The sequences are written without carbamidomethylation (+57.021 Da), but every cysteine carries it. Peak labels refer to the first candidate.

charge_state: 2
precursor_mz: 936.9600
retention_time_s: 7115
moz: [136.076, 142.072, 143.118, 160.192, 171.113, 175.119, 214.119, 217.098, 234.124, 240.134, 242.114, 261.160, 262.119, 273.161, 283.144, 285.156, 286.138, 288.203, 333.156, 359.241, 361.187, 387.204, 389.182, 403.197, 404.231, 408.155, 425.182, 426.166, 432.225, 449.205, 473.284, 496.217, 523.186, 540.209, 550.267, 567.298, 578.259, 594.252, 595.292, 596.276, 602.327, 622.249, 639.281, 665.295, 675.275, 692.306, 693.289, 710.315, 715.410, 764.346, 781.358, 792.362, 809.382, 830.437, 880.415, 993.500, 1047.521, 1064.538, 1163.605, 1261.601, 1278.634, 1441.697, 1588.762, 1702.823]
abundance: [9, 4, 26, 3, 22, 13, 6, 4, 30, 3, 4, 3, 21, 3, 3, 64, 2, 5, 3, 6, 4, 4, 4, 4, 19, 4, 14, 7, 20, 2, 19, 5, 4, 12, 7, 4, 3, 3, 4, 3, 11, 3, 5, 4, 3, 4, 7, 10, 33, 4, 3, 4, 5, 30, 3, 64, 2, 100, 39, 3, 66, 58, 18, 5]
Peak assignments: 175.119 -> y1 +R; 288.203 -> y2 +L; 359.241 -> y3 +A; 473.284 -> y4 +N; 602.327 -> y5 +E; 715.410 -> y6 +L; 830.437 -> y7 +D; 993.500 -> y8 +Y; 1064.538 -> y9 +A; 1163.605 -> y10 +V; 1278.634 -> y11 +D; 1441.697 -> y12 +Y; 1588.762 -> y13 +F; 1702.823 -> y14 +N; 171.113 -> b2 +AV; 285.156 -> b3 +N; 432.225 -> b4 +F; 595.292 -> b5 +Y; 710.315 -> b6 +D; 809.382 -> b7 +V; 880.415 -> b8 +A; 1261.601 -> y11-NH3; 578.259 -> b5-NH3; 692.306 -> b6-H2O; 693.289 -> b6-NH3; 792.362 -> b7-NH3; 143.118 -> a2; 404.231 -> a4; 214.119 -> internal VN; 234.124 -> internal NF-CO; 262.119 -> internal NF; 286.138 -> internal DVA; 361.187 -> internal VNF; 425.182 -> internal NFY; 426.166 -> internal FYD; 449.205 -> internal YDVA; 540.209 -> internal NFYD; 136.076 -> immonium Y
Peptide: AVNFYDVAYDLENALR
Confidence: 99%
Mods: none
Monoisotopic mass: 1871.9054 Da
Explained intensity: 89%
Bond coverage: 14 of 15
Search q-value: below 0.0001
Residues the ladder does not order: A1-V2

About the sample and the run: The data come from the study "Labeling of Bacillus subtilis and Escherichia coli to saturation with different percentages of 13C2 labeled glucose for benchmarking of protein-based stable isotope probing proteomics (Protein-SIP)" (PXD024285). The study covers Escherichia coli and Bacillus subtilis subsp. subtilis 6051-HGW. Sample conditions: strain: ATCC 6051; material: cells; medium: Bacillus minimal medium with glucose; treatment: glucose-2-13C labeling; dose: 0% 13C2 glucose (natural abundance). Cleavage enzyme: trypsin. For these measurements the instrument was Q Exactive Plus and fragmentation was done by HCD.